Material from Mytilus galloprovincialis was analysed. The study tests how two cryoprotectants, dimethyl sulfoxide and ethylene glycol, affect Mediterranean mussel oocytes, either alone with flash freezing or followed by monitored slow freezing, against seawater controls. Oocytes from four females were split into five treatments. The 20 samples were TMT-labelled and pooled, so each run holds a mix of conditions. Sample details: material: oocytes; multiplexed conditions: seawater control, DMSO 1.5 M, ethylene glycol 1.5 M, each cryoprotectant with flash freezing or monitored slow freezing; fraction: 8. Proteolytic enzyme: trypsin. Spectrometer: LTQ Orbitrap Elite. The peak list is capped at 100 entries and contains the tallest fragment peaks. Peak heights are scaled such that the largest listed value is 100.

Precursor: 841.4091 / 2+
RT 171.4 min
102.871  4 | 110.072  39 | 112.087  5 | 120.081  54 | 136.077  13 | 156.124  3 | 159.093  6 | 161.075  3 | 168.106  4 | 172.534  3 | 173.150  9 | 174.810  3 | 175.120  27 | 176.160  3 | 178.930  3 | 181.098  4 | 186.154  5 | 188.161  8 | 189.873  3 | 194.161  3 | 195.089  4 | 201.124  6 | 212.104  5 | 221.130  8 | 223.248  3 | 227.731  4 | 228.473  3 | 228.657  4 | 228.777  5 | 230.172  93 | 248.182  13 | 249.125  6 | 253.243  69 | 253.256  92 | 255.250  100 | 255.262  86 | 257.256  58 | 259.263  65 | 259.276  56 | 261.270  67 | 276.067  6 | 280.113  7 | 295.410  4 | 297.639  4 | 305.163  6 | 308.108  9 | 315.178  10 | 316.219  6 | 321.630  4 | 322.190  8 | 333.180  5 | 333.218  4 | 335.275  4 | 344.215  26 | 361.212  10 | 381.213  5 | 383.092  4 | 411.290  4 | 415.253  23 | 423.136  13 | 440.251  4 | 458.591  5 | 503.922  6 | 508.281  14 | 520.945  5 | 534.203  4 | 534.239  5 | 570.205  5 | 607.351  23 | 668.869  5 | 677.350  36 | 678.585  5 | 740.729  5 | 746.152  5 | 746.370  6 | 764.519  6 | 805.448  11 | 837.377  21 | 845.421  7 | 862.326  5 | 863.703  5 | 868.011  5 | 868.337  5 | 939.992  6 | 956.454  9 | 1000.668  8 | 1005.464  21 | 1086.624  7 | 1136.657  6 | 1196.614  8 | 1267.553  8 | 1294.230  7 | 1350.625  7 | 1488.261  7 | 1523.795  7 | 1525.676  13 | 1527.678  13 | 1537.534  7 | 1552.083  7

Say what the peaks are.
175.120 is y1 | 322.190 is y2 | 845.421 is y6 | 1005.464 is y7 | 1267.553 is y9 | 344.215 is b1 | 415.253 is b2 | 677.350 is b4 | 837.377 is b5 | 305.163 is y2-NH3 | 316.219 is a1 | 112.087 is R-NH3 immonium | 120.081 is F immonium | 230.172 is cleaved tag

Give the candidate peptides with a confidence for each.
[TMT6plex]-NAFDC[Carbamidomethyl]FFQTFR (secure, 99%)